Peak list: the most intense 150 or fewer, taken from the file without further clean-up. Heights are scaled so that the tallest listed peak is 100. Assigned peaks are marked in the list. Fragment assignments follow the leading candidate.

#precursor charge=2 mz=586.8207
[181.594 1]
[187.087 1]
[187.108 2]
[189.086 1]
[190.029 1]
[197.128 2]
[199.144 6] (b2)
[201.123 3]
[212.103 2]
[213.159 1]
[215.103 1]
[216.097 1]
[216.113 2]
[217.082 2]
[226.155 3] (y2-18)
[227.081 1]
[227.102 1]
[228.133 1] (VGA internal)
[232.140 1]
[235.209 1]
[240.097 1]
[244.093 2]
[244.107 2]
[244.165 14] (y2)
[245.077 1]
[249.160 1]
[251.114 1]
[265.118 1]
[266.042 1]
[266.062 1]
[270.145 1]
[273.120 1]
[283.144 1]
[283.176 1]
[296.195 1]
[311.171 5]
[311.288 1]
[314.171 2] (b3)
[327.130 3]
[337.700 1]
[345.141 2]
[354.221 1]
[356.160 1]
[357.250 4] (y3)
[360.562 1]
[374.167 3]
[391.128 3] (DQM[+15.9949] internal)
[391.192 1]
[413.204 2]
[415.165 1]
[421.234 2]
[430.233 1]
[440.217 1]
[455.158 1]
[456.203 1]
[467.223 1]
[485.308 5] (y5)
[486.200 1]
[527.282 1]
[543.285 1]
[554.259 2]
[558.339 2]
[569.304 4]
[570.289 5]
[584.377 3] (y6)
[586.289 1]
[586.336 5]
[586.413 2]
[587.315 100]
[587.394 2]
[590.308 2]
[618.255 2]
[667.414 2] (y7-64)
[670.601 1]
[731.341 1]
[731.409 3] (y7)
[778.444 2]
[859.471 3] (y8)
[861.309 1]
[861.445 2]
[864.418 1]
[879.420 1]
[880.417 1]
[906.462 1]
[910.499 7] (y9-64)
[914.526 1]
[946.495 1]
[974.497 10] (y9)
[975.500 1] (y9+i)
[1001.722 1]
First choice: VVDQM[+15.9949]VGALPK (0.99)
Chemical formula: C51H89N13O16S
Calculated monoisotopic mass: 1171.6271 Da
Precursor mass error: -0.2 ppm
Bond coverage: 7 of 10
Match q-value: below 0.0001
Protein: Thioredoxin 2 (trx2, Q8KE49)
Residues: 87-97
Protein's organism: Chlorobaculum tepidum
Neutral mass: 1171.627 Da
Order not fixed by the main ion series: G7-A8, P10-K11

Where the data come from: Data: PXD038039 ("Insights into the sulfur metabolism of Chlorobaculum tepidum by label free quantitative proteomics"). Taxon: Chlorobaculum tepidum TLS. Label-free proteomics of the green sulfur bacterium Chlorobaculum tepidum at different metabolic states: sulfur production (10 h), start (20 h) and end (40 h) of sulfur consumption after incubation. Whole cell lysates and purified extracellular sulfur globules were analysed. Sample details: material: whole cell lysate; time: 20 hours post incubation. Proteins were subjected to digestion with trypsin. Fragmentation method: HCD.